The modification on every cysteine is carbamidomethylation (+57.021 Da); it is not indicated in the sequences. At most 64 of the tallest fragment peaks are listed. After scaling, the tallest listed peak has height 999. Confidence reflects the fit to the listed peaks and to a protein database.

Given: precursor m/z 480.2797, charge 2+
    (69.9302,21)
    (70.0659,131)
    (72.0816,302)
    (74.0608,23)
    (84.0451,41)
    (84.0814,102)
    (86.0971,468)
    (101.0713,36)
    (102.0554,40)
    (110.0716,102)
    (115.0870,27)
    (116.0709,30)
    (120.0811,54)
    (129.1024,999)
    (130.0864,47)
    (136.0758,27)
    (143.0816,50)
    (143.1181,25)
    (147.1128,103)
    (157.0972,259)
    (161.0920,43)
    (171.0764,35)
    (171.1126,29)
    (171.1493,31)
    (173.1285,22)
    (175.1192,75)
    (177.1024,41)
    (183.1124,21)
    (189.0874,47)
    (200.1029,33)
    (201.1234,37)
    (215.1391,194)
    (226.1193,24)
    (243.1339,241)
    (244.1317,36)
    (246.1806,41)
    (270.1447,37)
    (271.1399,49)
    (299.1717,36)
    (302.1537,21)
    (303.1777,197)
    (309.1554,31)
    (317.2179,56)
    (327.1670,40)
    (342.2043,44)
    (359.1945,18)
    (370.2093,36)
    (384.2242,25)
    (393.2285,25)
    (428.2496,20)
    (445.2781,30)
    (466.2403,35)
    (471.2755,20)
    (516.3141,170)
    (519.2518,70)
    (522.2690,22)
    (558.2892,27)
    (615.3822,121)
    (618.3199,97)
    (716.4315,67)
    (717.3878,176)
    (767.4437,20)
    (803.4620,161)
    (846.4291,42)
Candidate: GVSTVAQAVK (prob. 0.99)
Molecular formula: C41H74N12O14
Calculated mass: 958.5447 Da
Matched intensity: 57%
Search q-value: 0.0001
Residues whose order the peaks leave open: G1-V2
Labelled peaks:
mz,ion
129.1024,a2
72.0816,imm. V
157.0972,b2
516.3141,y5
803.4620,y8
615.3822,y6
147.1128,y1
84.0814,imm. K-17
716.4315,y7
317.2179,y3
271.1399,AQA internal
130.0864,y1-17
189.0874,ST internal
161.0920,ST-28 internal
246.1806,y2
84.0451,imm. Q-17
327.1670,b4-18
201.1234,TV internal
299.1717,VAQ internal
101.0713,imm. Q
370.2093,VAQA internal
244.1317,b3
171.0764,ST-18 internal
200.1029,AQ internal
445.2781,y4
171.1126,VA internal
393.2285,y8-18^2
143.1181,VA-28 internal
226.1193,b3-18
74.0608,imm. T
173.1285,TV-28 internal
183.1124,TV-18 internal
471.2755,precursor-18^2
428.2496,y4-17
359.1945,STVA internal

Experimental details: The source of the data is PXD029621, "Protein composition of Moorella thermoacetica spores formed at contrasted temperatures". The sample was taken from Moorella thermoacetica ATCC 39073. Recorded for this sample: strain: ATCC 39073; material: spores; treatment: sporulation at 55 °C; medium: meat liver agar; extract: total spore protein extract. Protein cleavage by trypsin. Spectra from Exactive Plus, fragmentation method HCD.